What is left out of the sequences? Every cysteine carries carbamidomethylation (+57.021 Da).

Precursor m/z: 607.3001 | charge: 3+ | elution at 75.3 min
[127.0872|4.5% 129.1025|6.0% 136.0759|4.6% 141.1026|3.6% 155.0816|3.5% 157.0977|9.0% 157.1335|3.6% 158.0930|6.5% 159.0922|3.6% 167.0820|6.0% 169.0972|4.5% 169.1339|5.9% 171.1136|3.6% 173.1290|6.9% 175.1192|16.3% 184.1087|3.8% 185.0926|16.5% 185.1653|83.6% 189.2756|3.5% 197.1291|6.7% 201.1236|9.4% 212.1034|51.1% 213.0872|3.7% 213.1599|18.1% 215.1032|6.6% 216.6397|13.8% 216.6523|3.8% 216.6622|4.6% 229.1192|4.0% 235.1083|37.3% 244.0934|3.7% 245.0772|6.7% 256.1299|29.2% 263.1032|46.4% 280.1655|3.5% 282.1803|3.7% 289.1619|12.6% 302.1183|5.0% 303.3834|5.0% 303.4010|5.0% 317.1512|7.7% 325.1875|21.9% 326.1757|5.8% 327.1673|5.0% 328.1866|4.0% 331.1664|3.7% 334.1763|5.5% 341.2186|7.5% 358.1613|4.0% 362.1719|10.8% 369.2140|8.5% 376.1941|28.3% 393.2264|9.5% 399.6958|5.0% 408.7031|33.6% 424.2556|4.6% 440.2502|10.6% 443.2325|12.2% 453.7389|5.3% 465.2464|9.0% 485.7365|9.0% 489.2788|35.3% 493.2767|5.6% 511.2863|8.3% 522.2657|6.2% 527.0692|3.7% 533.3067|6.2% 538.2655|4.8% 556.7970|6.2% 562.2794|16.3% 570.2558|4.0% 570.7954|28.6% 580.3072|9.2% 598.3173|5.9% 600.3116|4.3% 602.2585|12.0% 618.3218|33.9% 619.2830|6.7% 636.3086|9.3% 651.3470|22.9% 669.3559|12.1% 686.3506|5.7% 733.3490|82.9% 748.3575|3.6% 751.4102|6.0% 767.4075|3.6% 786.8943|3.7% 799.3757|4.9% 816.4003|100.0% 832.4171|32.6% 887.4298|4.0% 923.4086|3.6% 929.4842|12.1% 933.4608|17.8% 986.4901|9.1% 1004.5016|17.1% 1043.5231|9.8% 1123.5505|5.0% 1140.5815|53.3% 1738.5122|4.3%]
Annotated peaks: {"y(1)": 175.1192, "y(3)": 289.1619, "y(4)": 376.1941, "y(5)": 489.2788, "y(6)": 618.3218, "y(7)": 733.3490, "y(8)": 832.4171, "y(9)": 933.4608, "y(10)": 1004.5016, "b(2)": 185.0926, "b(3)": 256.1299, "b(4)": 369.2140, "b(5)": 440.2502, "b(6)": 511.2863, "b(7)": 598.3173, "b(8)": 669.3559, "b(9)": 816.4003, "b(10)": 887.4298, "y(1)-NH3": 158.0930, "y(6)-H2O": 600.3116, "y(10)-H2O": 986.4901, "b(2)-H2O": 167.0820, "b(6)-H2O": 493.2767, "b(7)-H2O": 580.3072, "b(8)-H2O": 651.3470, "a(2)": 157.0977, "a(4)": 341.2186, "int(PA-CO)": 141.1026, "int(PA)": 169.0972, "int(TV-CO)": 173.1290, "int(TV)": 201.1236, "int(VD)": 215.1032, "int(DE)": 245.0772, "int(PAI)": 282.1803, "int(DEL)": 358.1613, "int(PAIAA)": 424.2556}
Possible identities:
* SPAIAASAM[Oxidation]ATVDELSGGR 99%
Formula: C74H126N22O29S
Error: +0.2 ppm
From protein: 5,10-methylenetetrahydromethanopterin reductase (mer, A0A7J9P8K4)
Measured neutral mass: 1818.878 Da
Residues the ladder does not order: S1-P2

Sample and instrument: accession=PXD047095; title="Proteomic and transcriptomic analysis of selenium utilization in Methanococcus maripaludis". The sample comes from Methanococcus maripaludis. The sample: strain: JJ (DSM 2067); genome: CP026606; material: cells; medium: McSe medium. Digestion of the proteins employed trypsin. Mass spectrometer: Q Exactive. Fragmentation method: HCD.